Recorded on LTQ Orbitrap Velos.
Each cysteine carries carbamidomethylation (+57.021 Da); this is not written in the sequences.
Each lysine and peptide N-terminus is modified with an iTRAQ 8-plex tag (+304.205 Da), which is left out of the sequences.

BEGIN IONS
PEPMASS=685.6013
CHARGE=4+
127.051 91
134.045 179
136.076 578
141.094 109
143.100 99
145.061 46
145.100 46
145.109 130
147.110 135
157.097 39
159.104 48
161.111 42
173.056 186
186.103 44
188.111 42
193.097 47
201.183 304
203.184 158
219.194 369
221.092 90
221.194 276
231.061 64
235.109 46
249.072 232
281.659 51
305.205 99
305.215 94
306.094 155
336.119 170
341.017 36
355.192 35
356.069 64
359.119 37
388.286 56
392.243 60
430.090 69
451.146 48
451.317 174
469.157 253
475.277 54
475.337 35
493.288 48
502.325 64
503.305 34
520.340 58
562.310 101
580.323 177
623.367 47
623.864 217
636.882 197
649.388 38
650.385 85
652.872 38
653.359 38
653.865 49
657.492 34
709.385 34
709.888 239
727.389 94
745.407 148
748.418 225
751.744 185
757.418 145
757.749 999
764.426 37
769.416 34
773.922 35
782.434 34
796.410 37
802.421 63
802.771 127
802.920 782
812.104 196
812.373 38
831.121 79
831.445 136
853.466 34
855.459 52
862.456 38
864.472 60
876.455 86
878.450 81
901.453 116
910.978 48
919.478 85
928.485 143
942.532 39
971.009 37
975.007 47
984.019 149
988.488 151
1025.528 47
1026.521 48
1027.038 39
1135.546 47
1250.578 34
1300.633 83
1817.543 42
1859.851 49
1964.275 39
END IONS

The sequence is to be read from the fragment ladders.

Since the precursor at m/z 685.6013 has charge 4+, its neutral mass is 2738.376 Da.

y ions read from the C-terminal end; the starting point is water plus a proton (19.018):
y1 134.045: +115.027 = D
y2 249.072: +115.027 = D
y3 306.094: +57.022 = G
y4 469.157: +163.063 = Y
y5 901.453: +432.296 = K(+304.21)
y6 988.488: +87.035 = S
y7 1135.546: +147.058 = F
y8 1250.578: +115.032 = D
Last y -> MH+ (whole peptide): 1488.81 = a gap, left open

Reading the b ions from the N-terminus, with a proton (1.007) as the start:
b1 392.243: +391.236 = S with the terminal +304.21
b2 493.288: +101.045 = T
b3 580.323: +87.035 = S
b4 727.389: +147.066 = F

The complement of y 1250.578 lies 762.42 from b 727.389: a gap, left open

Putting the steps together: STSF(762.42 Da)DFSKYGDD. This is not a full sequence.

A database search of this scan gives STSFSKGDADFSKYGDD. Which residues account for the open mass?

- SK(itraq8)GDA: calculated 762.418, observed 762.42
Calculated mass 2738.380 Da; observed 2738.376 Da.

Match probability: 99%
Peaks accounted for: y1 = 134.045 | Y immonium = 136.076 | int. GD-CO = 145.061 | int. GD = 173.056 | int. YG-CO = 193.097 | int. YG = 221.092 | y2-H2O = 231.061 | int. SF = 235.109 | y2 = 249.072 | intact tag = 305.215 | y3 = 306.094 | int. YGD = 336.119 | int. GDAD = 359.119 | b1 = 392.243 | y4-H2O = 451.146 | y4 = 469.157 | b2-H2O = 475.277 | b2 = 493.288 | int. SK-H2O = 502.325 | int. SK = 520.340 | b3-H2O = 562.310 | b3 = 580.323 | b6++ = 623.864 | b4-H2O = 709.385 | b8++ = 709.888 | b4 = 727.389 | b9++ = 745.407 | b13+++ = 757.749 | int. DFSK = 782.434 | b5-H2O = 796.410 | b10++ = 802.920 | b14+++ = 812.104 | b15+++ = 831.121 | b15+++ iso1 = 831.445 | b11++ = 876.455 | y5 = 901.453 | y6 = 988.488 | y7 = 1135.546 | y8 = 1250.578